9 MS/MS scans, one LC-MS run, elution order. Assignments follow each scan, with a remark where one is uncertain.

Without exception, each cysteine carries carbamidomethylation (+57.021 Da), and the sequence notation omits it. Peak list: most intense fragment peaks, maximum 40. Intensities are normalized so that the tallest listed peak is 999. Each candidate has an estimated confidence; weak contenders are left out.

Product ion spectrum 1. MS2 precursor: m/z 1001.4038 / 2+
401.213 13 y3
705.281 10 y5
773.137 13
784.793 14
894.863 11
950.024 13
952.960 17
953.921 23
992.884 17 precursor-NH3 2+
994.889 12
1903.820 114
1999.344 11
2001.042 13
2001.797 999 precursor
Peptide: NT[+79.9663]PSQHSHSIQHS[+79.9663]PER (prob. 25%); NTPS[+79.9663]QHSHSIQHS[+79.9663]PER (prob. 10%); NTPSQHS[+79.9663]HSIQHS[+79.9663]PER (prob. 10%); NTPSQHSHS[+79.9663]IQHS[+79.9663]PER (prob. 10%)

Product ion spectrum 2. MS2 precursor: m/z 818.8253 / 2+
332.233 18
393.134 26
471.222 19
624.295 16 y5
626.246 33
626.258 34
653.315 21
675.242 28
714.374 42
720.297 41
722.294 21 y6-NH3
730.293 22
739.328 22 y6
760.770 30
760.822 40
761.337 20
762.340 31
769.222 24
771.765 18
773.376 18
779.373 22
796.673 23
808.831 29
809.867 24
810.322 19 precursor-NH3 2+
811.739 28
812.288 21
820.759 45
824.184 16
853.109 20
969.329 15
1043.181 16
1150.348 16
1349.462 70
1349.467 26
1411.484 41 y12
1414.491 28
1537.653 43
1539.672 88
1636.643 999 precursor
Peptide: KPSTS[+79.9663]DDSDSNFEK (prob. 20%); KPSTSDDS[+79.9663]DSNFEK (prob. 15%); KPS[+79.9663]TSDDSDSNFEK (prob. 15%); KPST[+79.9663]SDDSDSNFEK (prob. 10%)

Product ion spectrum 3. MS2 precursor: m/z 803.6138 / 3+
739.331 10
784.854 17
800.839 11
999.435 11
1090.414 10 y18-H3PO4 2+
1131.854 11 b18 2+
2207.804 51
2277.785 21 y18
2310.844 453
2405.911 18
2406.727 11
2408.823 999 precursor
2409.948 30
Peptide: MS[+79.9663]DDEDDDEEEYGKEEHEK (prob. 45%); MSDDEDDDEEEY[+79.9663]GKEEHEK (prob. 15%)

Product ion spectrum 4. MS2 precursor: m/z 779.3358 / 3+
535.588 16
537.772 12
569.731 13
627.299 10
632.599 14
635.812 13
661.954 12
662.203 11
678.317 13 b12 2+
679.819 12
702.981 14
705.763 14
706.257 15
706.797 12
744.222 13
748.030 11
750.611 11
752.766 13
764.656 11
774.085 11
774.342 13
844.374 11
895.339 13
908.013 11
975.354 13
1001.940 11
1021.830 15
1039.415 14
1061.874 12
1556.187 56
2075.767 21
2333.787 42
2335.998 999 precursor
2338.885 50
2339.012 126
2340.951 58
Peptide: DDEEKPKIEDVGSDEEDDSGK (prob. 60%)

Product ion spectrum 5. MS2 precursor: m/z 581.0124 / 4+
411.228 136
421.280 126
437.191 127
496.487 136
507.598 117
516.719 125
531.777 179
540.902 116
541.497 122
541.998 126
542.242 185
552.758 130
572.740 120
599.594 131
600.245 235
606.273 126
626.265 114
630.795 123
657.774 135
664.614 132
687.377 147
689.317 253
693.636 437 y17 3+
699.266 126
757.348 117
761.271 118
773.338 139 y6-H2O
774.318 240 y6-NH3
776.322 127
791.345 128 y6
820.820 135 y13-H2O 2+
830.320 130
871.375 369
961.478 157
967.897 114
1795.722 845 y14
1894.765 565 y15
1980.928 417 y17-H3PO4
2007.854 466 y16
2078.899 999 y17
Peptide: EIAIVHS[+79.9663]DAEKEQEEEEQK (prob. 90%)
Calculated monoisotopic mass: 2320.0108 Da
Mass error: +4.2 ppm
Intensity explained: 50%
Cleavages seen: 5 of 18

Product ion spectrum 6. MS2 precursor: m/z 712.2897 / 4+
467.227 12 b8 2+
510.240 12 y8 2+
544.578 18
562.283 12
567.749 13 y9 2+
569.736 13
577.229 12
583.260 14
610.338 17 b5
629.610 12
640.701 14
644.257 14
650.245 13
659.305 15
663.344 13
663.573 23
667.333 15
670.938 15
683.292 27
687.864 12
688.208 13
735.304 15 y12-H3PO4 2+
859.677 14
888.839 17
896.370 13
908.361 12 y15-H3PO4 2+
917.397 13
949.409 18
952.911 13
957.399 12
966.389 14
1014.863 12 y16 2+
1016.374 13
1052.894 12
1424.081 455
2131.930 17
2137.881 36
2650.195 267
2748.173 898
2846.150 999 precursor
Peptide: RLPQDHADSCVVS[+79.9663]S[+79.9663]DDEELSRDR (prob. 50%); RLPQDHADS[+79.9663]CVVSS[+79.9663]DDEELSRDR (prob. 20%); RLPQDHADS[+79.9663]CVVS[+79.9663]SDDEELSRDR (prob. 15%)

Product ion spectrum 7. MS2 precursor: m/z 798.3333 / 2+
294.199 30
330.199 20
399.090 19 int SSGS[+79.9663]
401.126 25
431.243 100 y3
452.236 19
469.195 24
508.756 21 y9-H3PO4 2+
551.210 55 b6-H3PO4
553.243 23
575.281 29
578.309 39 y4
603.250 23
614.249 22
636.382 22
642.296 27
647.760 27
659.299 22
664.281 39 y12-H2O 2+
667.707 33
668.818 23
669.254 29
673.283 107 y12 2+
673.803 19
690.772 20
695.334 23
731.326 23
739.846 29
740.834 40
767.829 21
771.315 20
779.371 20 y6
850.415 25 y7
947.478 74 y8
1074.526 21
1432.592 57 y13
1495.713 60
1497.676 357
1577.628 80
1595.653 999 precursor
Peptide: YSSSGS[+79.9663]PANSFHFK (prob. 90%); YSS[+79.9663]SGSPANSFHFK (prob. 5%)
Calculated monoisotopic mass: 1594.6453 Da
Mass error: +4.2 ppm
Intensity explained: 58%
Cleavages seen: 7 of 13

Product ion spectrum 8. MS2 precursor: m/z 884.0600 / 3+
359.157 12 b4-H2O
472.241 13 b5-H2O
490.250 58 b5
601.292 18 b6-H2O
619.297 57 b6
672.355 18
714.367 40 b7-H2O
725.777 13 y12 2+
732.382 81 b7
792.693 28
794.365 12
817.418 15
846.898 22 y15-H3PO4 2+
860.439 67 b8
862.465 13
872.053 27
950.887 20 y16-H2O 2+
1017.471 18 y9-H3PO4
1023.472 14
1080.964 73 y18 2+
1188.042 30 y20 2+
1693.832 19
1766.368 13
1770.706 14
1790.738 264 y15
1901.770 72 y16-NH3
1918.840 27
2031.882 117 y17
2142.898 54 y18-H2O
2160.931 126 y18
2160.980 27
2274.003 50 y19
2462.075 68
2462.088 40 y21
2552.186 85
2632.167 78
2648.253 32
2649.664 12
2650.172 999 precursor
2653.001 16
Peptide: STSTLEIQPSRAS[+79.9663]PTSDIES[+79.9663]VER (prob. 55%); STSTLEIQPSRASPTS[+79.9663]DIES[+79.9663]VER (prob. 10%); STSTLEIQPSRAS[+79.9663]PTS[+79.9663]DIESVER (prob. 10%); STSTLEIQPS[+79.9663]RASPTSDIES[+79.9663]VER (prob. 5%)

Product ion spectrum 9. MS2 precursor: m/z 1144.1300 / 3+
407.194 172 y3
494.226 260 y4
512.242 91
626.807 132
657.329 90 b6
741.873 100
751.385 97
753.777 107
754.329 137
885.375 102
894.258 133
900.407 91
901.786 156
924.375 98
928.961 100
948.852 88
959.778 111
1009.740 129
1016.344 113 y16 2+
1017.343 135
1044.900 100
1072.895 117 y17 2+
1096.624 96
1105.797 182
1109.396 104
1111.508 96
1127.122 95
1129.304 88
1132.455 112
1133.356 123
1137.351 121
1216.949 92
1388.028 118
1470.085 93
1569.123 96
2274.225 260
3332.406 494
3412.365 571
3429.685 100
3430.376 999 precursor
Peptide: QQTIGELTQDTALTENDDSDEY[+79.9663]EEMSEMK (prob. 30%); QQTIGELTQDTALTENDDS[+79.9663]DEYEEMSEMK (prob. 15%); QQTIGELTQDTALT[+79.9663]ENDDSDEYEEMSEMK (prob. 10%)

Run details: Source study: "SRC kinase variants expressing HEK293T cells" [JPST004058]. This sample is of Homo sapiens origin. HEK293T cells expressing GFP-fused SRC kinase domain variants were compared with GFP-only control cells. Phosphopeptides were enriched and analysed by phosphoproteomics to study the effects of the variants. Sample details: strain: HEK293T; material: cell lysate; extract: TiO2 phosphopeptide enrichment; genotype: GFP only (control). Proteolysis was carried out with trypsin.